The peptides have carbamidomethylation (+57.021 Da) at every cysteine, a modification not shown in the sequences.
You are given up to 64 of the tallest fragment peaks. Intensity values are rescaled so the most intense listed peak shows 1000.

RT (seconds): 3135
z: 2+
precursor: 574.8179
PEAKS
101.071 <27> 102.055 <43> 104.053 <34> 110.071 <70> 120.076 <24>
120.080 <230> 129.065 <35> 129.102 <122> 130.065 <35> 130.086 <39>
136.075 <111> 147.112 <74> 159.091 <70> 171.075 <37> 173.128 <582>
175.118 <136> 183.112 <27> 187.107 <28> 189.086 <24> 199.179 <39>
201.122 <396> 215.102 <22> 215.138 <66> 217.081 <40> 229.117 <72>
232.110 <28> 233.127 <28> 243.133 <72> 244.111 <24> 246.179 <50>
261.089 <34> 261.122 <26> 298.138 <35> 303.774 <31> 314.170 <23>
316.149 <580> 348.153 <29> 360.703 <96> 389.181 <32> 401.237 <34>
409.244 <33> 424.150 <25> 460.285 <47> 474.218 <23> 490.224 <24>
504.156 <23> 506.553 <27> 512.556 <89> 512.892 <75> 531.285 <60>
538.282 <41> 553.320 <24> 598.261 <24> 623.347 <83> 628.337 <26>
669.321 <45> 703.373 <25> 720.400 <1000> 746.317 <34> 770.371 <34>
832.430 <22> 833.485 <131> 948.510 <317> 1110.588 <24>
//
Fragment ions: {"y_6": 720.400, "a_2": 173.128, "b_3": 316.149, "b_2": 201.122, "y_8": 948.510, "y_1": 175.118, "y_7": 833.485, "immonium Y": 136.075, "y_6²⁺": 360.703, "y_5": 623.347, "int. LD": 229.117, "y_4": 460.285, "b_3-H2O": 298.138, "int. PYS": 348.153, "int. SV": 187.107, "int. PY-CO": 233.127, "b_2-H2O": 183.112, "int. PY": 261.122, "y_6-NH3": 703.373}
Peptide: SLDLPYSVVR
Assignment confidence: almost certain, 99%
Modifications: none
Elemental formula: C52H85N13O16
Precursor mass error: -2.2 ppm
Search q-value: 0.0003
Protein: CD109 antigen (LOC116299474, A0A6P8I7L3)
Position in protein: 773-782
Termini: one end was not made by the enzyme
Order not shown by the fragments: S1-L2, S7-V9

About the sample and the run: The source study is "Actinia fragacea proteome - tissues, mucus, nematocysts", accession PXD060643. The sample was prepared from Actinia fragacea. Conditions of this sample: extract: SDT buffer protein extract, trypsin digest. Cleaved with trypsin. Spectra from Q Exactive HF, fragmentation method HCD.